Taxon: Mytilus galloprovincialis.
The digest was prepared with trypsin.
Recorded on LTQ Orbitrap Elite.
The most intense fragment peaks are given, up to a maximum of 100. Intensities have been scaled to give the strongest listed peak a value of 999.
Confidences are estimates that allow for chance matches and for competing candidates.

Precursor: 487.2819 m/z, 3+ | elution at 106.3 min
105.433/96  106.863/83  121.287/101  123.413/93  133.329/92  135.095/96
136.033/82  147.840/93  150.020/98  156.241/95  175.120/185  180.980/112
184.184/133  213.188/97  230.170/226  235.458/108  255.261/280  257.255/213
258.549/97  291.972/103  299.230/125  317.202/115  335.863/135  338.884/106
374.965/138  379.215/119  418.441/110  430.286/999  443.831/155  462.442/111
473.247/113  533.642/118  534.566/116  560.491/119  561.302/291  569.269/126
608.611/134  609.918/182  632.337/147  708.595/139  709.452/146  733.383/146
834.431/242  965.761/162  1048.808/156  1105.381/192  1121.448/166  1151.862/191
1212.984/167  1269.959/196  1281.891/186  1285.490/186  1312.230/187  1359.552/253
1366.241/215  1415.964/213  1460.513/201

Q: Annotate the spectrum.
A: [(175.120, "y1"), (561.302, "y5"), (632.337, "y6"), (733.383, "y7"), (834.431, "y8"), (317.202, "b1"), (430.286, "b2"), (709.452, "b5-H2O"), (230.170, "tag ion")]

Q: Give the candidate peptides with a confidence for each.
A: [+229.1629]-SIPVTTAIESGR
P(correct): 99%
Close rivals: none found

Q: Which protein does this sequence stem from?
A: Leucyl aminopeptidase (MGAL_10B063438, A0A8B6EFR5), residues 168 to 179 (shared; other genes: 1).

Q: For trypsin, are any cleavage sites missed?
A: None.

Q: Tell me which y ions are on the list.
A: y1, y5, y6, y7 and y8.